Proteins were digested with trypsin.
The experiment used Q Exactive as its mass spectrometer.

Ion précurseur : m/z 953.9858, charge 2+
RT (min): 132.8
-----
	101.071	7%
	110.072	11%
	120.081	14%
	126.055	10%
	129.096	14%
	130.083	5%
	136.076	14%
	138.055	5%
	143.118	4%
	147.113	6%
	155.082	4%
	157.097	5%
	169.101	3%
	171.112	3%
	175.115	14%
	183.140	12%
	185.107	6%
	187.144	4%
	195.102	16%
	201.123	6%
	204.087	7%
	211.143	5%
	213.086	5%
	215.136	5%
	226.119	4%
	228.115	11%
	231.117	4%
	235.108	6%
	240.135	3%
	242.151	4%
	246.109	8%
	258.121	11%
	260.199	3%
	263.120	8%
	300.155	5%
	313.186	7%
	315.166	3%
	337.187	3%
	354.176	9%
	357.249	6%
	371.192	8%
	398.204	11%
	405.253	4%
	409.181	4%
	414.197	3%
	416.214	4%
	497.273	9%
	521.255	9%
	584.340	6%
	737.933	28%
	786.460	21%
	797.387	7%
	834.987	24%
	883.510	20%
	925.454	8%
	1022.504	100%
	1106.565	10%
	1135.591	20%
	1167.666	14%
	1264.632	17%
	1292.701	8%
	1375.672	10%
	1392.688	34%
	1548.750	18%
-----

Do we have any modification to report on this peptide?
No, none to report.

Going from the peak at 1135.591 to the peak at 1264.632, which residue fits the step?
With a residue mass of 129.043, glutamate (E) matches the gap of 129.041.

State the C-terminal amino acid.
Arginine (R).

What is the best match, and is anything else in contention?
#1 SGTIGVQELPGAFEAAGFR: 99%

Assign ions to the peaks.
101.071 is Q immonium, 120.081 is F immonium, 226.119 is int PGA, 246.109 is b3, 371.192 is int QEL, 398.204 is b5-H2O, 414.197 is int GVQE, 416.214 is b5, 497.273 is b6-H2O, 797.387 is y7, 925.454 is y9, 1022.504 is y10, 1135.591 is y11, 1264.632 is y12, 1375.672 is y13-NH3, 1392.688 is y13

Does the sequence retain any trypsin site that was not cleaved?
No missed sites.